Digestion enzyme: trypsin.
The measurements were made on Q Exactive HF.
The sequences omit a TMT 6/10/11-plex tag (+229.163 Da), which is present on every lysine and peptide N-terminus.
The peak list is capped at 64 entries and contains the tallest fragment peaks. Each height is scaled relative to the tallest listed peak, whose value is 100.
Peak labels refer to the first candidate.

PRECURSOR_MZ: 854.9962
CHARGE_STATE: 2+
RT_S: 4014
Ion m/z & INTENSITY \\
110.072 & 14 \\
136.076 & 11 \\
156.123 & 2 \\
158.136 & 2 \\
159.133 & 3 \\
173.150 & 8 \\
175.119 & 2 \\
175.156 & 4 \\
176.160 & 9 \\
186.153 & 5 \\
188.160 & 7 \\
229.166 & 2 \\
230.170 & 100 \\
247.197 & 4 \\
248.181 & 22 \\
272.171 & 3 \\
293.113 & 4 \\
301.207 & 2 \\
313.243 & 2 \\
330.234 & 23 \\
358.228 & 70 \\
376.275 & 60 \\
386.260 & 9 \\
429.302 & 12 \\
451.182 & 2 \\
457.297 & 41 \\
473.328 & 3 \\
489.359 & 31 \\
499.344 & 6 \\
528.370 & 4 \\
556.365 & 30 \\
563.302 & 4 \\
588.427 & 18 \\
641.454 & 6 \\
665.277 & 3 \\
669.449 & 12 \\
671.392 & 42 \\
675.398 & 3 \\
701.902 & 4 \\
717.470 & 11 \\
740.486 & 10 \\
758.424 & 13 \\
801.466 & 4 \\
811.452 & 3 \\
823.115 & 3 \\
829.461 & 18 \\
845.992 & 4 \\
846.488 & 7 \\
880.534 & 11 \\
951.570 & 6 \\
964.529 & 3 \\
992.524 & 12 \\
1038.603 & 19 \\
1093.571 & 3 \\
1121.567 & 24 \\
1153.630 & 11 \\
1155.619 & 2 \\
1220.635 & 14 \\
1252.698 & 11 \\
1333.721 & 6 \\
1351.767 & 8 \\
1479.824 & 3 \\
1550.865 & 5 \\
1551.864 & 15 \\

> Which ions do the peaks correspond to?
376.275 y1 +K; 489.359 y2 +I; 588.427 y3 +V; 717.470 y4 +E; 880.534 y5 +Y; 951.570 y6 +A; 1038.603 y7 +S; 1153.630 y8 +D; 1252.698 y9 +V; 1351.767 y10 +V; 358.228 b1 +Q; 457.297 b2 +V; 556.365 b3 +V; 671.392 b4 +D; 758.424 b5 +S; 829.461 b6 +A; 992.524 b7 +Y; 1121.567 b8 +E; 1220.635 b9 +V; 1333.721 b10 +I; 811.452 b6-H2O; 330.234 a1; 429.302 a2; 528.370 a3; 801.466 a6; 964.529 a7; 1093.571 a8; 845.992 p-H2O 2+; 846.488 p-NH3 2+; 293.113 int YE; 451.182 int SAYE; 136.076 Imm-Y; 230.170 intact tag

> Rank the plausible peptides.
1) QVVDSAYEVIK 99%

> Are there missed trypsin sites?
Zero.

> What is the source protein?
L-lactate dehydrogenase (LDHA, A0A9L0S7B8), residues 327 to 337; the same sequence is also encoded elsewhere (other genes: 1).

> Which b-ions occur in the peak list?
b1, b2, b3, b4, b5, b6, b7, b8, b9 and b10.